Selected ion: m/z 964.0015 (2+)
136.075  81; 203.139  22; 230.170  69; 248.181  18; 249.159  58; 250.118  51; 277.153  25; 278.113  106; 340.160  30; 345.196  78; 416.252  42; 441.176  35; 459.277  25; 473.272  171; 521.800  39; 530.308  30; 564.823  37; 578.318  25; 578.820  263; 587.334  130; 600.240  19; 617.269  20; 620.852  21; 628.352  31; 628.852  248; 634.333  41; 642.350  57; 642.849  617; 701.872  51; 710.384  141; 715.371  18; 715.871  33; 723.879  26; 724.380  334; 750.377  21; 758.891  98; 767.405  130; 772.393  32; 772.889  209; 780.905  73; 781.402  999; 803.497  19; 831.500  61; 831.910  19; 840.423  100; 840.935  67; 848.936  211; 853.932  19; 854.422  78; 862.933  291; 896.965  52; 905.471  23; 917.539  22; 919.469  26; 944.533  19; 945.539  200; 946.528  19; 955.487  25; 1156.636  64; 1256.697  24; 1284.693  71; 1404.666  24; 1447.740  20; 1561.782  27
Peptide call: (tmt)-DK(tmt)ENPNQYNYIA, probability 0.99
Modifications: a TMT 6/10/11-plex tag on the N-terminus and a TMT 6/10/11-plex tag on K2; Elemental formula: C80[13C]8H133N19[15N]2O27; Monoisotopic mass: 1925.9889 Da; Error: -0.2 ppm; Protein match: Cullin-4B (CUL4B, A0A8V0YLW8); Protein positions: 839-850; Organism: Gallus gallus; Measured neutral mass: 1925.988 Da; Order not fixed by the main ion series: K2-E3, P5-N6
Ions assigned: {"781.402": "b9++", "642.849": "b7++", "724.380": "b8++", "862.933": "b10++", "578.820": "b6++", "772.889": "b9-NH3++", "945.539": "b4", "278.113": "int(YN)", "136.075": "imm Y", "854.422": "b10-NH3++", "345.196": "b1", "1284.693": "b7", "230.170": "tag ion", "1156.636": "b6", "831.500": "b3", "249.159": "int(YI-CO)", "250.118": "int(YN-CO)", "634.333": "b7-NH3++", "441.176": "int(YNY)", "715.871": "b8-NH3++", "772.393": "b9-H2O++", "340.160": "int(PNQ)", "919.469": "b11++", "955.487": "precursor-NH3++", "277.153": "int(YI)", "1256.697": "a7", "917.539": "a4", "203.139": "y2", "617.269": "int(PNQYN)", "853.932": "b10-H2O++", "803.497": "a3", "715.371": "b8-H2O++"}

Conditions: The sample analysed here came from Gallus gallus. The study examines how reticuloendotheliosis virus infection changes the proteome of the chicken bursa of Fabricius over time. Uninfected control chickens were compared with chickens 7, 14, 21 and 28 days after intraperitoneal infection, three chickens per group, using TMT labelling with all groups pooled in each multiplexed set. The sample: strain: specific-pathogen-free chicken; material: bursa of Fabricius; fraction: 8. Proteins were proteolysed with trypsin. Instrument and fragmentation method: Q Exactive Plus, HCD.